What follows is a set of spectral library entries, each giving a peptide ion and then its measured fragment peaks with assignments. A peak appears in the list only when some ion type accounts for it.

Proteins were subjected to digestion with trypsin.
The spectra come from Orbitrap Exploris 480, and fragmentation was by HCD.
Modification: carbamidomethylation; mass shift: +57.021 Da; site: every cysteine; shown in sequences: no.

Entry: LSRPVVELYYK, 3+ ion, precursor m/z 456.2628
[553.345,1.000] b_5+; [136.076,0.963] imm(Y); [310.176,0.733] y_2+; [627.348,0.489] y_10++; [525.350,0.465] a_5+; [781.455,0.428] b_7+; [147.113,0.422] y_1+; [473.239,0.407] y_3+
[715.365,0.325] y_5+; [129.102,0.283] y_1-H2O+; [652.413,0.275] b_6+; [586.323,0.255] y_4+; [130.086,0.229] y_1-NH3+; [624.418,0.197] a_6+; [357.224,0.183] b_3+; [697.355,0.141] y_5-H2O+
[243.134,0.118] int. EL; [292.166,0.097] y_2-H2O+; [277.155,0.096] int. LY; [753.460,0.083] a_7+; [406.197,0.082] int. ELY; [197.128,0.076] int. PV; [201.124,0.073] b_2+; [249.160,0.073] int. LY-CO
[814.434,0.071] y_6+; [215.139,0.068] int. EL-CO; [277.177,0.066] b_5++; [440.262,0.062] int. SRPV; [169.134,0.059] int. PV-CO
Confidence: 0.99

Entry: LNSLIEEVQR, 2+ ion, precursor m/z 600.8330
[773.414,1.000] y_6+; [660.331,0.820] y_5+; [973.530,0.758] y_8+; [228.135,0.372] b_2+; [297.156,0.357] b_3-H2O+; [886.499,0.317] y_7+; [315.167,0.298] b_3+; [531.288,0.264] y_4+
[183.113,0.177] int. SL-H2O; [1087.574,0.174] y_9+; [175.119,0.167] y_1+; [211.108,0.159] b_2-NH3+; [402.246,0.138] y_3+; [173.128,0.106] int. SL-CO; [298.140,0.079] b_3-NH3+; [202.082,0.075] int. NS
[200.139,0.074] a_2+; [199.181,0.071] int. LI-CO; [410.239,0.067] b_4-H2O+; [303.178,0.063] y_2+; [642.321,0.059] y_5-H2O+; [428.251,0.057] b_4+; [286.151,0.055] y_2-NH3+; [201.124,0.050] int. SL
[955.523,0.048] y_8-H2O+; [411.220,0.045] b_4-NH3+; [1070.547,0.042] y_9-NH3+; [643.305,0.039] y_5-NH3+; [1069.564,0.032] y_9-H2O+; [227.175,0.031] int. LI
Confidence: 0.99

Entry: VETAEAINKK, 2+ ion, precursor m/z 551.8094
[201.123,1.000] a_2+; [874.499,0.987] y_8+; [229.119,0.816] b_2+; [702.414,0.434] y_6+; [129.102,0.402] y_1-H2O+; [773.451,0.376] y_7+; [573.372,0.350] y_5+; [389.251,0.278] y_3+
[437.753,0.221] y_8++; [1003.541,0.217] y_9+; [493.269,0.215] y_9-H2O++; [147.113,0.169] y_1+; [502.334,0.169] y_4+; [243.146,0.159] int. NK; [173.092,0.157] int. TA; [373.172,0.151] int. TAEA
[145.097,0.139] int. TA-CO; [330.166,0.126] b_3+; [275.208,0.115] y_2+; [985.531,0.101] y_9-H2O+; [302.135,0.097] int. ETA; [857.479,0.091] y_8-NH3+; [502.274,0.091] y_9++; [312.156,0.084] b_3-H2O+
[130.086,0.079] y_1-NH3+; [201.087,0.076] int. AE; [542.804,0.073] prec-H2O++; [428.748,0.072] y_8-H2O++; [684.404,0.067] y_6-H2O+
Confidence: 0.99